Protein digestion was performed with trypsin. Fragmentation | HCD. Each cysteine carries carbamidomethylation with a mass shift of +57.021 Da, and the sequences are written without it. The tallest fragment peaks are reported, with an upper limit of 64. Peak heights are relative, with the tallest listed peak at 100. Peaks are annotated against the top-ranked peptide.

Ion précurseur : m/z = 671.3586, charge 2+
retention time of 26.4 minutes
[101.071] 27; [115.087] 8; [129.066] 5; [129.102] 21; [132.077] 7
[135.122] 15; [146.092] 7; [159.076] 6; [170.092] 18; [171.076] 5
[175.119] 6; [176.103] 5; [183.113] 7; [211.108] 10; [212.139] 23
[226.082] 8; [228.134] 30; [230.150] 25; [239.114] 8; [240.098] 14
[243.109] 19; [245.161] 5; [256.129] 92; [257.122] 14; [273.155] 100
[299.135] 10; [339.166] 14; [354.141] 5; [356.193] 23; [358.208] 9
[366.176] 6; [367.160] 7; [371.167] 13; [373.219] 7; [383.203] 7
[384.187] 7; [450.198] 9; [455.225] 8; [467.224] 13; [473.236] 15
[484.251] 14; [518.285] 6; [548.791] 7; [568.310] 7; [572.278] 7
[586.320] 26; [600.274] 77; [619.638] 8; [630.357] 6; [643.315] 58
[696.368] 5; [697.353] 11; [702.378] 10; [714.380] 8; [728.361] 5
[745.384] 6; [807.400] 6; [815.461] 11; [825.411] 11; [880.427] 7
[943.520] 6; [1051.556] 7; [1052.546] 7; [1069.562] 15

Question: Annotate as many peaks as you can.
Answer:
176.10 → y1 +R[Deamidated]
273.16 → y2 +P
630.36 → y5 +TKQ
745.38 → y6 +D
228.13 → b2 +IN
356.19 → b3 +Q
484.25 → b4 +Q
1069.56 → b9
159.08 → y1-NH3
256.13 → y2-NH3
383.20 → y3-H2O
384.19 → y3-NH3
728.36 → y6-NH3
548.79 → y9-H2O++
211.11 → b2-NH3
339.17 → b3-NH3
467.22 → b4-NH3
1051.56 → b9-H2O
1052.55 → b9-NH3
358.21 → int(TKQ)
371.17 → int(NQQ)
473.24 → int(DTKQ)
101.07 → immonium Q

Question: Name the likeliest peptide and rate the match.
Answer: INQQLDTKQPR[Deamidated], probability 0.90

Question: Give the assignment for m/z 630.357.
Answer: m/z 630.357 is due to y5, that is, the last 5 residues (TKQPR), charge 1+.

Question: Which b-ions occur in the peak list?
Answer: b2, b3, b4 and b9.